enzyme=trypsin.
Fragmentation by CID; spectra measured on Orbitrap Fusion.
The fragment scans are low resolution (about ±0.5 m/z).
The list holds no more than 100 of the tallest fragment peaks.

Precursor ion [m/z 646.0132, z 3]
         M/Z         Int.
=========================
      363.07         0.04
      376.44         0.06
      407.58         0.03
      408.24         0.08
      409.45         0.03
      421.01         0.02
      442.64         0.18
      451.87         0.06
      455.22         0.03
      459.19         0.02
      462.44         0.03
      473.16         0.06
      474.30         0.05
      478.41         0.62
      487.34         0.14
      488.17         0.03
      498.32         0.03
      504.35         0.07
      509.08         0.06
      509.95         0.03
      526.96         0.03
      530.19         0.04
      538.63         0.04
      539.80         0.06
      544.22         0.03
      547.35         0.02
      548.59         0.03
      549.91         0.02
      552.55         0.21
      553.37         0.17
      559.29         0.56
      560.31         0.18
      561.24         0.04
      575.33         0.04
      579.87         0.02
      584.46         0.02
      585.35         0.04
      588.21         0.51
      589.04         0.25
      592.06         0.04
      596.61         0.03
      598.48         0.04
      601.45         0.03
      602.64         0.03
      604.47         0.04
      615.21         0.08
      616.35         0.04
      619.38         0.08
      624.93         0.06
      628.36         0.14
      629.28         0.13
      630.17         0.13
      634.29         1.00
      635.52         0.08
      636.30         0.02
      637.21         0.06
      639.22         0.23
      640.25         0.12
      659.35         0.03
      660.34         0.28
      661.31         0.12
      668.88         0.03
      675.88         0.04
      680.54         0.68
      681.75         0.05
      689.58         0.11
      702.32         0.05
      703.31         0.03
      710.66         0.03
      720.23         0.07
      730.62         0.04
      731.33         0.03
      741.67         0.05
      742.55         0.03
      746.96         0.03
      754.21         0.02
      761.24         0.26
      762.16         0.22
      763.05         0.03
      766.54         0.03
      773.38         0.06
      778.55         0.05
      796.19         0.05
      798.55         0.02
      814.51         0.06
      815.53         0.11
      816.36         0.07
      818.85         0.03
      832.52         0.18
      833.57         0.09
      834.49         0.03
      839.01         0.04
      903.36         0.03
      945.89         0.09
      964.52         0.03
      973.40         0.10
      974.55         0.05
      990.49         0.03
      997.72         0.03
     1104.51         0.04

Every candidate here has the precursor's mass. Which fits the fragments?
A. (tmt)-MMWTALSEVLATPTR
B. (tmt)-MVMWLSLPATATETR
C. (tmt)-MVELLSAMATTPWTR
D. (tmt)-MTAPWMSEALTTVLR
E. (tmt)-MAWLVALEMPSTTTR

(tmt)-MVELLSAMATTPWTR, choice C.

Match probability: 0.99
Explained peaks: [(680.54, "b11-18^2"), (478.41, "b7-18^2"), (559.29, "y4"), (588.21, "b9^2"), (660.34, "y5"), (761.24, "y6"), (639.22, "b10^2"), (832.52, "y7"), (560.31, "y4 iso1"), (487.34, "b7^2"), (661.31, "y5 iso1"), (689.58, "b11^2"), (815.53, "b5"), (973.40, "b7"), (833.57, "y7 iso1"), (816.36, "b5 iso1"), (974.55, "b7 iso1"), (702.32, "b4"), (703.31, "b4 iso1")]